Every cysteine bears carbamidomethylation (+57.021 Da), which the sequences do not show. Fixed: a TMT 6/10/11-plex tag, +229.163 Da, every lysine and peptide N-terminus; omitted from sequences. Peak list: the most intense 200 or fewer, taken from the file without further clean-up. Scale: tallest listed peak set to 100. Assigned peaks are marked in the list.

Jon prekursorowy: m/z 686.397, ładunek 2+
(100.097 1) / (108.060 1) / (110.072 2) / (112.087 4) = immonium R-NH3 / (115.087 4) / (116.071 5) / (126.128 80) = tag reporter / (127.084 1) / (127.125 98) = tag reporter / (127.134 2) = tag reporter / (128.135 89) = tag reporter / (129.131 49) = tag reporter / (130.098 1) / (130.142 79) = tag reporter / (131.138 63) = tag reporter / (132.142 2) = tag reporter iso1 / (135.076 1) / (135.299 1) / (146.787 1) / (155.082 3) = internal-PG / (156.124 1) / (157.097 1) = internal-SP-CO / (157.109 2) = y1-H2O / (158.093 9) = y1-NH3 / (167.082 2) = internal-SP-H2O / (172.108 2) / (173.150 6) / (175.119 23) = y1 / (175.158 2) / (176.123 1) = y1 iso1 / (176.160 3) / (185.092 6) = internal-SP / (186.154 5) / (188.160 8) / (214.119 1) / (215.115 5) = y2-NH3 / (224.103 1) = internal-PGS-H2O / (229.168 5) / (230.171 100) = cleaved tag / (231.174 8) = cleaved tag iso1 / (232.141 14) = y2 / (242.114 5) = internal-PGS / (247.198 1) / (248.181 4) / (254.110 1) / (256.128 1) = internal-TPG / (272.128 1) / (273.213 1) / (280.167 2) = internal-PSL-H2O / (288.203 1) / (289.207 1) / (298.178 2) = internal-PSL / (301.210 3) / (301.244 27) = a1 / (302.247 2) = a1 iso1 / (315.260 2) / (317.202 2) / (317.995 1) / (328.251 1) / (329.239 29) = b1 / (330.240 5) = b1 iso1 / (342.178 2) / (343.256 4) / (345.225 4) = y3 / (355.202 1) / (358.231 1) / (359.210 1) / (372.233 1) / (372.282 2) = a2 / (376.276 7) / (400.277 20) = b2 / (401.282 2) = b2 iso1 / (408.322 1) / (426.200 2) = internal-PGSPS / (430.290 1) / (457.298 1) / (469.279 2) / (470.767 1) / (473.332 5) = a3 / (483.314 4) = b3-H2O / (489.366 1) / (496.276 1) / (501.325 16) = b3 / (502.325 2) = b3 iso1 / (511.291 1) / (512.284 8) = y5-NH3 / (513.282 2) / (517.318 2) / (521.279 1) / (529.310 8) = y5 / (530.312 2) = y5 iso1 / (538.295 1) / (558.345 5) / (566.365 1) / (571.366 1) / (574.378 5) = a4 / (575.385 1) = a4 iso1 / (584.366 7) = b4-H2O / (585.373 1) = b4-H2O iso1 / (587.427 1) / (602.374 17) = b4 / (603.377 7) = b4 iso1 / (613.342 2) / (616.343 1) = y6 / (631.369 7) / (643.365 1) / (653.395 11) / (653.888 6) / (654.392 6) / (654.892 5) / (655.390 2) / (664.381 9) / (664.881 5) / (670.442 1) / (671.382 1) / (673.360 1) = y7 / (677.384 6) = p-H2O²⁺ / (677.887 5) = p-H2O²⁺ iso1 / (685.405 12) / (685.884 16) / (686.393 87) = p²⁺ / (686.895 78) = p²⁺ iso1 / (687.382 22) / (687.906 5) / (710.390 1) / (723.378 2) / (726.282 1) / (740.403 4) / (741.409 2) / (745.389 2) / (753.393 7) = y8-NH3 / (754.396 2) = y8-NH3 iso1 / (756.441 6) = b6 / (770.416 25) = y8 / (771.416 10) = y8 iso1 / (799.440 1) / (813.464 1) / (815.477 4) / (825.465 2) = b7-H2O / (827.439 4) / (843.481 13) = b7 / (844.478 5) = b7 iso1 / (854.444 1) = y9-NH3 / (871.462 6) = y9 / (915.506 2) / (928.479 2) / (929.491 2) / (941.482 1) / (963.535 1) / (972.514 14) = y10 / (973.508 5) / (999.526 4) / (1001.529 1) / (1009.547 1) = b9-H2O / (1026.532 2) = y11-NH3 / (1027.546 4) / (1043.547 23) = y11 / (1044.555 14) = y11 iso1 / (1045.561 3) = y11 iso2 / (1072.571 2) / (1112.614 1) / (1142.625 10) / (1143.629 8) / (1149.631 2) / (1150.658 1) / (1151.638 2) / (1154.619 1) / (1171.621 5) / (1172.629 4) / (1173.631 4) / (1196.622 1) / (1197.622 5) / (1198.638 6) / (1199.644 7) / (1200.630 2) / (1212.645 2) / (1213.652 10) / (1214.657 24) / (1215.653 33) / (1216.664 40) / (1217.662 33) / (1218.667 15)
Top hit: VATTPGSPSLGR
Estimated probability: 0.99
Chemical formula: C56[13C]4H103N16[15N]O19
Explained intensity: 70%
Protein match: Tensin-1 (TNS1, Q9HBL0)
Taxon: Homo sapiens
Order not shown by the fragments: P8-S9

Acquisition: Species: Homo sapiens. The sample: run type: fraction series; material: synovial tissue; mixed groups: rheumatoid arthritis pools and osteoarthritis pools; extract: high pH reversed-phase peptide fraction. The protease used was trypsin. Instrument: Q Exactive; fragmentation: HCD.